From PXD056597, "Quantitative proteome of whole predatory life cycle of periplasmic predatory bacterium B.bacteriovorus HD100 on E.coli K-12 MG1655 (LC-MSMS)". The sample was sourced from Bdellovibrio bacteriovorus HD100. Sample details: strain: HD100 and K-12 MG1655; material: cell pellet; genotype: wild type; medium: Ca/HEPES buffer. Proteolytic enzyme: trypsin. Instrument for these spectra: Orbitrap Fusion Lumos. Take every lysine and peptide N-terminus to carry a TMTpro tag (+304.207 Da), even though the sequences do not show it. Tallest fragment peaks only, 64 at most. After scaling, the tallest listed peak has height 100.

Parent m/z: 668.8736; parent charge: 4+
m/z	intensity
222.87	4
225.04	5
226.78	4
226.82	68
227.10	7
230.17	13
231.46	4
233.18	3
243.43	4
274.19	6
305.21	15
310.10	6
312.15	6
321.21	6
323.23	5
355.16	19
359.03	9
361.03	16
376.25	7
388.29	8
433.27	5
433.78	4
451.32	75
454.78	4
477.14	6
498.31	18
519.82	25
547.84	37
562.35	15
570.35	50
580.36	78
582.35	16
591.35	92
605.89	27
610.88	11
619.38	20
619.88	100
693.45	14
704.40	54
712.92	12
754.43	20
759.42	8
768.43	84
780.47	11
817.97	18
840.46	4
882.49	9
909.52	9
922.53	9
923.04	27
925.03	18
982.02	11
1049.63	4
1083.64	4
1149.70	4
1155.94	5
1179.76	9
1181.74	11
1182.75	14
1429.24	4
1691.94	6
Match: KEEVSPEQVEESLEK (prob. 99%)
Modified residues: only the fixed ones
Calculated mass: 2671.4738 Da
Precursor error: -3.2 ppm
Intensity explained: 50%
Residues whose order the peaks leave open: K1-E2, P6-E7
Fragment matches: 227.10 int. PE | 305.21 cleaved tag | 355.16 int. PEQ | 433.78 b2++ | 451.32 y1 | 498.31 b3++ | 547.84 b4++ | 562.35 y2-H2O | 580.36 y2 | 582.35 b5-H2O++ | 591.35 b5++ | 693.45 y3 | 704.40 b7++ | 759.42 b8-H2O++ | 768.43 b8++ | 780.47 y4 | 817.97 b9++ | 882.49 b10++ | 909.52 y5